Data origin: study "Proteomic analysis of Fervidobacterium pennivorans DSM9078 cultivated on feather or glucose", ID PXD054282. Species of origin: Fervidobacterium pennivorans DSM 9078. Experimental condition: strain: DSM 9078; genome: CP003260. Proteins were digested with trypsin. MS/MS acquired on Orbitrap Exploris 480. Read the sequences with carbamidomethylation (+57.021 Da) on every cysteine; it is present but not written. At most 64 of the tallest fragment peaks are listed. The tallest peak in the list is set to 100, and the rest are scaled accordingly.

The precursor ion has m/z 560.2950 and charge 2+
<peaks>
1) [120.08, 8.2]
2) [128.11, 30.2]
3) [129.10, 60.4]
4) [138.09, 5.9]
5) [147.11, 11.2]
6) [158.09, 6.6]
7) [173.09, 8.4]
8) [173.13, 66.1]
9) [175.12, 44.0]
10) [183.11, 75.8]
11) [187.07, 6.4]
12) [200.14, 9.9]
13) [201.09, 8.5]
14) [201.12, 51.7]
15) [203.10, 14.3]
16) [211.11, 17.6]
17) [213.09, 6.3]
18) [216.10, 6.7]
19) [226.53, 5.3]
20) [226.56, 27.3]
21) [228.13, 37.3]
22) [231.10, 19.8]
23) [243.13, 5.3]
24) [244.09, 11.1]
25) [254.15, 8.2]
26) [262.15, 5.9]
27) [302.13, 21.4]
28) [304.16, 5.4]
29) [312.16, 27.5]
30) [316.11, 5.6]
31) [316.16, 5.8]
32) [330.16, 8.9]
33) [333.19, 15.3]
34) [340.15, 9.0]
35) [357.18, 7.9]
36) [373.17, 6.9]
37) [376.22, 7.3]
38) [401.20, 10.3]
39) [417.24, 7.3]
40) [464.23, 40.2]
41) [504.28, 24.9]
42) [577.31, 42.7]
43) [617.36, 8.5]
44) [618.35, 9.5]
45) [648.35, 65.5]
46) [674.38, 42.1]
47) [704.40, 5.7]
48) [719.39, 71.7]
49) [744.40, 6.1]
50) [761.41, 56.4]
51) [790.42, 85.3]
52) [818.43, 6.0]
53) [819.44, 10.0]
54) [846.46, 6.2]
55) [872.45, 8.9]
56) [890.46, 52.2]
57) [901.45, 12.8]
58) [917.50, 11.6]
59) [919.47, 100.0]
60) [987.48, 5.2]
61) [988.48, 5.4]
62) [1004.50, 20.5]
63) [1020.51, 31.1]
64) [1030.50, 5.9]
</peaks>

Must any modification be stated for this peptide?
Modifications to report: none.

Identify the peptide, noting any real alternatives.
VTEAAALMASR (0.99)

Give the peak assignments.
ion	m/z
y1-NH3	158.09
internal-EA-CO	173.09
a2	173.13
y1	175.12
b2-H2O	183.11
internal-EA	201.09
b2	201.12
internal-TE-CO	203.10
internal-TE-H2O	213.09
internal-TE	231.10
y2	262.15
internal-TEA	302.13
b3-H2O	312.16
y3-NH3	316.16
b3	330.16
y3	333.19
internal-TEAA	373.17
b4	401.20
y4	464.23
y5	577.31
y6	648.35
y7	719.39
y8	790.42
y9-H2O	901.45
y9	919.47
y10	1020.51
Further peaks fit a co-eluting peptide: LNESGLSLER, 2+, precursor 559.30. Ions: b2 228.13, y2 304.16, b3 357.18, y3 417.24, y4 504.28, y5 617.36, y6 674.38, y7 761.41, y8 890.46, y9 1004.50